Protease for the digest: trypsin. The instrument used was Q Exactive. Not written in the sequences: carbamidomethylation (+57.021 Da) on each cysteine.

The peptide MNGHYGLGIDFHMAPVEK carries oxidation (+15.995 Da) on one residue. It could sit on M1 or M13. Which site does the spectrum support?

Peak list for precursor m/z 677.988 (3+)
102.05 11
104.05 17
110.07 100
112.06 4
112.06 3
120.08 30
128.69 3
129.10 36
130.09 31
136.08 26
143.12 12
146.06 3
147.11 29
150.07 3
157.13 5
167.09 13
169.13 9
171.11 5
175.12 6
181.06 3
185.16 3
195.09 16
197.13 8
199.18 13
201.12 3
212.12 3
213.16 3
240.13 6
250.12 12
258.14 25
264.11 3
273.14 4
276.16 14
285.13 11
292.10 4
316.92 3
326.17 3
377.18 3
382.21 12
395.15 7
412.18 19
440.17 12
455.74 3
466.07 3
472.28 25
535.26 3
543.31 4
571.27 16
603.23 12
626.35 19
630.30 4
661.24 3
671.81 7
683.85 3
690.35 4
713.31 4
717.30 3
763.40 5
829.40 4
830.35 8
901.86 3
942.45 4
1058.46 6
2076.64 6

The modification is placed on M13, which gives MNGHYGLGIDFHM[Oxidation]APVEK. The ions b4 at 440.17, b5 at 603.23 and b8 at 830.35 fit M13 and not M1.

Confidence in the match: very high, 99%
Assignments:
- imm E, 102.05
- imm M, 104.05
- imm H, 110.07
- imm F, 120.08
- y1-H2O, 129.10
- y1-NH3, 130.09
- imm Y, 136.08
- internal GL-CO, 143.12
- y1, 147.11
- internal GH-CO, 167.09
- internal PV-CO, 169.13
- internal GL, 171.11
- internal GH, 195.09
- internal PV, 197.13
- y2-H2O, 258.14
- y2, 276.16
- internal FH, 285.13
- internal PVE, 326.17
- a4, 412.18
- b4, 440.17
- y4, 472.28
- y5, 543.31
- b5, 603.23
- y6-CH4SO, 626.35
- y11 2+, 630.30
- b12 2+, 671.81
- y6, 690.35
- b8, 830.35
- y17-NH3 2+, 942.45
- b10, 1058.46